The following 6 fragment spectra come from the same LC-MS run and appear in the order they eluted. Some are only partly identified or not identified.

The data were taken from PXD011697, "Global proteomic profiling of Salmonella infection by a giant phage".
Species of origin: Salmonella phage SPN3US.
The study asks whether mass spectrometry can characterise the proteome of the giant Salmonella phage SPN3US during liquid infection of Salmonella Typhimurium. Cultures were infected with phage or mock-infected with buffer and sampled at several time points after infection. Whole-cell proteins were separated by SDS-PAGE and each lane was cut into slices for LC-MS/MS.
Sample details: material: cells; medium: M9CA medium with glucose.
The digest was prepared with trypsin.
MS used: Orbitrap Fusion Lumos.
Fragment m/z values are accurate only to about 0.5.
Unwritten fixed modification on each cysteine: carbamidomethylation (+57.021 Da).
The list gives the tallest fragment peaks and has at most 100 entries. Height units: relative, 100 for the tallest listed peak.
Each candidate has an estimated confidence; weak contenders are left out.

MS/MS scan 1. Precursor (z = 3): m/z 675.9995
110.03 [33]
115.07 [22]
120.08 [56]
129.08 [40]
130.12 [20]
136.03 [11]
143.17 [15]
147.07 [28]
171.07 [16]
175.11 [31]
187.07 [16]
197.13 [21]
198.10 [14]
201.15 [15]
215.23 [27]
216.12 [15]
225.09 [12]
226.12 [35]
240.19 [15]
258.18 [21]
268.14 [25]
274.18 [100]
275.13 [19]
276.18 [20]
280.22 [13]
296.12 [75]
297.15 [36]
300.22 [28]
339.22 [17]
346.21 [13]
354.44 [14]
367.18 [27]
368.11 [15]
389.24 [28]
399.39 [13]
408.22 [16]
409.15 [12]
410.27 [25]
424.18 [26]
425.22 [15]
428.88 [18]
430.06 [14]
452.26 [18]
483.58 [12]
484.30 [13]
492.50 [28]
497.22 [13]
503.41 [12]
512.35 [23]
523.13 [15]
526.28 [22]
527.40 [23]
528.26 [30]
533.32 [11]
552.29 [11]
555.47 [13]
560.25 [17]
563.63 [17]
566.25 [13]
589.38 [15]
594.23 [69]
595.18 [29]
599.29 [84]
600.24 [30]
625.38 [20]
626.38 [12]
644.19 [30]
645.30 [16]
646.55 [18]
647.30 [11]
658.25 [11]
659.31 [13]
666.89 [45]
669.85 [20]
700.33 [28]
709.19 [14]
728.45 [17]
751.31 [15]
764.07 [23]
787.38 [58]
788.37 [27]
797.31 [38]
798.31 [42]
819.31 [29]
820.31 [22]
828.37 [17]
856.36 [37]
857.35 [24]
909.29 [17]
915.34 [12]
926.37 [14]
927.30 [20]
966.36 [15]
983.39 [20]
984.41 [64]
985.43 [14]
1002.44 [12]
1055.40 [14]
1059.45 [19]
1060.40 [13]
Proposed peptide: AAHQGEPQFGSQSTPLDVR picked at isotope +1
Confidence: 0.99
Close rivals: none
Modified residues: none
Matched intensity: 33%
Marked peaks: [(175.11, "y1+"), (274.18, "y2+"), (389.24, "y3+"), (599.29, "y5+"), (700.33, "y6+"), (787.38, "y7+"), (1002.44, "y9+"), (1059.45, "y10+"), (408.22, "b4+"), (594.23, "b6+"), (346.21, "b7++"), (819.31, "b8+"), (410.27, "b8++"), (966.36, "b9+"), (512.35, "b10++"), (115.07, "a2+"), (566.25, "a6+"), (110.03, "immonium H"), (120.08, "immonium F"), (595.18, "b6+ isotope"), (600.24, "y5+ isotope"), (788.37, "y7+ isotope"), (1060.40, "y10+ isotope")]

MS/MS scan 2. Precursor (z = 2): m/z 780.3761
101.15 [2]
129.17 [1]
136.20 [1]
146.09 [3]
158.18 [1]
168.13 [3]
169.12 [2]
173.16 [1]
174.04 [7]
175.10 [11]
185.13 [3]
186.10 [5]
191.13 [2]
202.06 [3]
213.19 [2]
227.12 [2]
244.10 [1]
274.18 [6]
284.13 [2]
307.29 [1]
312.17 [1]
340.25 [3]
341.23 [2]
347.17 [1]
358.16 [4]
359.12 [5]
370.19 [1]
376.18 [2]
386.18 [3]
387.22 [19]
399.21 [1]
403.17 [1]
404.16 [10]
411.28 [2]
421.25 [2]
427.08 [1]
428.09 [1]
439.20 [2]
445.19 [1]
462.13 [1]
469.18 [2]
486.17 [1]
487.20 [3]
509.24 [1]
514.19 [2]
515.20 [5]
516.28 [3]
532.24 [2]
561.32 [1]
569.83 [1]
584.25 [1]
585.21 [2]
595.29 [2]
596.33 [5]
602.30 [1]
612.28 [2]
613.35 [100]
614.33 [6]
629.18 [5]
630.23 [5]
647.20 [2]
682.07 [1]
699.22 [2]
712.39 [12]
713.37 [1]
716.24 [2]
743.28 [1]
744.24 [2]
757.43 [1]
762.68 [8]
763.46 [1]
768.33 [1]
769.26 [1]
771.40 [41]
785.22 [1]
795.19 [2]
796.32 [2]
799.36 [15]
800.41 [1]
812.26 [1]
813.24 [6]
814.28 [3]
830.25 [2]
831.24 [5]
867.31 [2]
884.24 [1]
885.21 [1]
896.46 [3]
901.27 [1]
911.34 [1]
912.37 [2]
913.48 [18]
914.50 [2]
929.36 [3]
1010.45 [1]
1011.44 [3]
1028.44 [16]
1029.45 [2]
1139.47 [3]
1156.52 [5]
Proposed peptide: QGW(+31.99)QDNSVPELVR
Confidence: 0.90
Close rivals: none
Modified residues: dioxidation on W3
Matched intensity: 70%
Protein's organism: Salmonella phage
Marked peaks: [(175.10, "y1+"), (274.18, "y2+"), (387.22, "y3+"), (516.28, "y4+"), (613.35, "y5+"), (712.39, "y6+"), (799.36, "y7+"), (913.48, "y8+"), (1028.44, "y9+"), (186.10, "b2+"), (404.16, "b3+"), (596.33, "y5-NH3+"), (896.46, "y8-NH3+"), (1011.44, "y9-NH3+"), (1139.47, "y10-NH3+"), (168.13, "b2-H2O+"), (386.18, "b3-H2O+"), (514.19, "b4-H2O+"), (515.20, "b4-NH3+"), (629.18, "b5-H2O+"), (630.23, "b5-NH3+"), (744.24, "b6-NH3+"), (831.24, "b7-NH3+"), (929.36, "b8-H2O+"), (376.18, "a3+"), (771.40, "prec-H2O++"), (614.33, "y5+ isotope"), (713.37, "y6+ isotope"), (800.41, "y7+ isotope"), (914.50, "y8+ isotope"), (1029.45, "y9+ isotope")]

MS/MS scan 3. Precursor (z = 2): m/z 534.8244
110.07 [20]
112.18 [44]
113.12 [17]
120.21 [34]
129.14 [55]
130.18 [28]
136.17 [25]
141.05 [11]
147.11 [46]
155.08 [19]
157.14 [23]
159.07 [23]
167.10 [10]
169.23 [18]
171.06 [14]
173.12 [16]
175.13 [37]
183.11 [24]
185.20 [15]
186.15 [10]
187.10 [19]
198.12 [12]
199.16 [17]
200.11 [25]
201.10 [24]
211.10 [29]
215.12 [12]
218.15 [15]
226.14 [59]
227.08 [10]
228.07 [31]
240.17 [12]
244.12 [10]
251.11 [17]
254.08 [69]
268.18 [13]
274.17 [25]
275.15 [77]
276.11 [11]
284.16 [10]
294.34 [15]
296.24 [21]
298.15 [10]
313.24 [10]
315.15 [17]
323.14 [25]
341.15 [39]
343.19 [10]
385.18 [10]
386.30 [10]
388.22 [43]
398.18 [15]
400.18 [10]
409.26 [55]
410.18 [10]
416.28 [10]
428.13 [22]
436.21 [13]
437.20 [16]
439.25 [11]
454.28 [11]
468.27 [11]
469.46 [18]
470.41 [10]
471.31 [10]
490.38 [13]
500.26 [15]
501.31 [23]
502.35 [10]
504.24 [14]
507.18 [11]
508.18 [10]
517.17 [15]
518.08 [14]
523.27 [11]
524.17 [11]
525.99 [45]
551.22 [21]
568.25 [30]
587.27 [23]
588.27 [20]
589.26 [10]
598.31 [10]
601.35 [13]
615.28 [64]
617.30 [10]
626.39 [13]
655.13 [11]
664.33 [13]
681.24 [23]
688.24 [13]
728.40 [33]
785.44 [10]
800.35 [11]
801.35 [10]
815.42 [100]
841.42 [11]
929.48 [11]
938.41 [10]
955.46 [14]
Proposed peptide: (+26.02)-LNSLNIIGAK
Confidence: 0.85
Close rivals: none
Modified residues: an acetaldehyde adduct on the N-terminus
Matched intensity: 43%
Protein's organism: Salmonella phage
Marked peaks: [(147.11, "y1+"), (218.15, "y2+"), (275.15, "y3+"), (388.22, "y4+"), (501.31, "y5+"), (615.28, "y6+"), (728.40, "y7+"), (815.42, "y8+"), (929.48, "y9+"), (254.08, "b2+"), (341.15, "b3+"), (454.28, "b4+"), (568.25, "b5+"), (129.14, "y1-H2O+"), (200.11, "y2-H2O+"), (598.31, "y6-NH3+"), (323.14, "b3-H2O+"), (436.21, "b4-H2O+"), (437.20, "b4-NH3+"), (551.22, "b5-NH3+"), (664.33, "b6-NH3+"), (112.18, "a1+"), (226.14, "a2+"), (525.99, "prec-H2O++"), (502.35, "y5+ isotope")]

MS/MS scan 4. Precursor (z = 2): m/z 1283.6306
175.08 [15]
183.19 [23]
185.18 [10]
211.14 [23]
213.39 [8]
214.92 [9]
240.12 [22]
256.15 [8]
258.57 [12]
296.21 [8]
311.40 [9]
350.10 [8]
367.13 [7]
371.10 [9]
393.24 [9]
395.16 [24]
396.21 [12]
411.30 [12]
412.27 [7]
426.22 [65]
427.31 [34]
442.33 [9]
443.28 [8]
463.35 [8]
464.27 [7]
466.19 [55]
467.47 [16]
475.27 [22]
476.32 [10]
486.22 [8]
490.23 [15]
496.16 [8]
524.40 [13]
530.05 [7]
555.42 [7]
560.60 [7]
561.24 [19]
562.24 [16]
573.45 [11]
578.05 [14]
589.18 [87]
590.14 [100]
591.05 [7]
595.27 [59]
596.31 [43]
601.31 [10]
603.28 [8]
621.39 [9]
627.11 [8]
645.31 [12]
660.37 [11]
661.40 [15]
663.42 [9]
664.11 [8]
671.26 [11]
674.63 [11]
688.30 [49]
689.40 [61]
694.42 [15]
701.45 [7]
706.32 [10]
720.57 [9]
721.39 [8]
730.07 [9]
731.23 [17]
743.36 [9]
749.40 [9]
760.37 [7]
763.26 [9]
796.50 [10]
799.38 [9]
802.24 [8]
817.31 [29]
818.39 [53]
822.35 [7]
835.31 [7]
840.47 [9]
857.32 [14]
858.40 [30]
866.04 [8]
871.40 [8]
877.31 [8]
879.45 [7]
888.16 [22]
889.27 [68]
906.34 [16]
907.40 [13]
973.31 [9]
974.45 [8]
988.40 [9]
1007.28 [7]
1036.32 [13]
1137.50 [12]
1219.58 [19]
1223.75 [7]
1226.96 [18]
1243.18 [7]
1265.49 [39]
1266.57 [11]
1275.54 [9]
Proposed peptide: LPPDTPVAAQTSIGDN(+0.98)GEIVDSNVR
Confidence: 0.80
Close rivals: LPPDTPVAAQ(+0.98)TSIGDNGEIVDSNVR, probability 0.15
The doubt is over which residue is modified.
Marked peaks under the best match: [(175.08, "y1+"), (475.27, "y4+"), (590.14, "y5+"), (689.40, "y6+"), (988.40, "y9+"), (1275.54, "y12+"), (211.14, "b2+"), (524.40, "b5+"), (621.39, "b6+"), (720.57, "b7+"), (256.15, "y2-H2O+"), (371.10, "y3-NH3+"), (671.26, "y6-H2O+"), (879.45, "y17-H2O++"), (603.28, "b6-H2O+"), (183.19, "a2+"), (395.16, "a4+"), (496.16, "a5+"), (591.05, "y5+ isotope")]

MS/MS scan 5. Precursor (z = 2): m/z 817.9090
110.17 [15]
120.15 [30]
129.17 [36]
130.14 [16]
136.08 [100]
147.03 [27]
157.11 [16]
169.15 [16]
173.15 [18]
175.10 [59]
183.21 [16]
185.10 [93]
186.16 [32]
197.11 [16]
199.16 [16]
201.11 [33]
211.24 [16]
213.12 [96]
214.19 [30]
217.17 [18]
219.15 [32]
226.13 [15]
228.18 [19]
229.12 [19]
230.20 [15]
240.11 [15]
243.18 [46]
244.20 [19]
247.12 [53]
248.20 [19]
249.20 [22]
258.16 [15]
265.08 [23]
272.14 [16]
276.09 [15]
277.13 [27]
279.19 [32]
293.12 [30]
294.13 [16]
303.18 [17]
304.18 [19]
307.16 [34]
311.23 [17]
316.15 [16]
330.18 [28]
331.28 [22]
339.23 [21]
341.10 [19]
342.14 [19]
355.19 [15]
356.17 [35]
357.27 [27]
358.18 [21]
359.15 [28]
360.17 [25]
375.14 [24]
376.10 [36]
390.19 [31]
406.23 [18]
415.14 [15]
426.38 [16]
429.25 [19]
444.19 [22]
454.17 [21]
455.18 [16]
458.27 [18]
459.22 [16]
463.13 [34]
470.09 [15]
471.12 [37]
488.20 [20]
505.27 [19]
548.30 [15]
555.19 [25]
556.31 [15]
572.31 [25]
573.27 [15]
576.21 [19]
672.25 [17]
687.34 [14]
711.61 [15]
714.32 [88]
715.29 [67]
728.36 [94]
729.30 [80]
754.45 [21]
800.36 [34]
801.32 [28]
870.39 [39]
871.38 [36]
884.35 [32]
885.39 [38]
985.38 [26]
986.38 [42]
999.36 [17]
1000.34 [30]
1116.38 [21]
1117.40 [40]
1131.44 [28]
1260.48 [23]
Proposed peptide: VLYE(+14.02)MDGVPEELAR
Confidence: 0.60
Close rivals: VLYEMDGVPE(+14.02)ELAR, probability 0.15; VLYEMD(+14.02)GVPEELAR, probability 0.10
The doubt is over which residue is modified.
Marked peaks under the best match: [(175.10, "y1+"), (359.15, "y3+"), (488.20, "y4+"), (714.32, "y6+"), (870.39, "y8+"), (985.38, "y9+"), (1116.38, "y10+"), (213.12, "b2+"), (376.10, "b3+"), (157.11, "y1-H2O+"), (228.18, "y2-H2O+"), (229.12, "y2-NH3+"), (185.10, "a2+"), (136.08, "immonium Y")]

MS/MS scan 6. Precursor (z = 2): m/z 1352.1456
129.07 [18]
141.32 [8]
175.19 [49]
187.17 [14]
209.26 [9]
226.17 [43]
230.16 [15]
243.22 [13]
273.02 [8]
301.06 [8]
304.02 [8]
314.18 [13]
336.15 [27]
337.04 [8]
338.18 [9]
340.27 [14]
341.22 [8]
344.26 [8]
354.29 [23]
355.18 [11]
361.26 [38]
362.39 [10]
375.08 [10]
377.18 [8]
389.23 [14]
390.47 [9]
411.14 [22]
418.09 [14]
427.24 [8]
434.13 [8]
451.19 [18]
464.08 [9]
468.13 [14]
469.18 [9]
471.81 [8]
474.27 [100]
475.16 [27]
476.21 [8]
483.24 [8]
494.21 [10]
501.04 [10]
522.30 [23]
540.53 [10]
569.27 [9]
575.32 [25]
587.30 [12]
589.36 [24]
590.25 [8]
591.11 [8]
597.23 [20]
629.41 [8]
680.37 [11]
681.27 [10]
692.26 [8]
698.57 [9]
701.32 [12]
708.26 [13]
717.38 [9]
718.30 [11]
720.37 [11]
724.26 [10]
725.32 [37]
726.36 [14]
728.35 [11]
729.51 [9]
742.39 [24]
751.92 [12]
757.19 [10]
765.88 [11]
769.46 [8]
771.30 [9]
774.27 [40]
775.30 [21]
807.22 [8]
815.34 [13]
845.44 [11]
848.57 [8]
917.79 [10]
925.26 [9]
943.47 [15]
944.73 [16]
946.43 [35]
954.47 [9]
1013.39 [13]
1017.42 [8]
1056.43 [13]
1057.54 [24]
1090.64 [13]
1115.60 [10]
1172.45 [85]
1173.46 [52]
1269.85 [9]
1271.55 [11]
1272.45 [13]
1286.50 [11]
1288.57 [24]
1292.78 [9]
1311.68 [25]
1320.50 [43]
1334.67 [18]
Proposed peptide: KPQNAWW(+31.99)LTNM(+15.99)IPETAGQDIGER
Confidence: 0.90
Close rivals: none
Modified residues: dioxidation on W7 and oxidation on M11
Matched intensity: 48%
Protein's organism: Salmonella phage
Marked peaks: [(175.19, "y1+"), (304.02, "y2+"), (361.26, "y3+"), (474.27, "y4+"), (589.36, "y5+"), (717.38, "y6+"), (774.27, "y7+"), (845.44, "y8+"), (946.43, "y9+"), (1172.45, "y11+"), (226.17, "b2+"), (354.29, "b3+"), (468.13, "b4+"), (725.32, "b6+"), (943.47, "b7+"), (1056.43, "b8+"), (1271.55, "b10+"), (344.26, "y3-NH3+"), (1057.54, "y10-H2O+"), (209.26, "b2-NH3+"), (336.15, "b3-H2O+"), (451.19, "b4-NH3+"), (522.30, "b5-NH3+"), (362.39, "y3+ isotope"), (475.16, "y4+ isotope"), (590.25, "y5+ isotope"), (726.36, "b6+ isotope"), (775.30, "y7+ isotope"), (1173.46, "y11+ isotope")]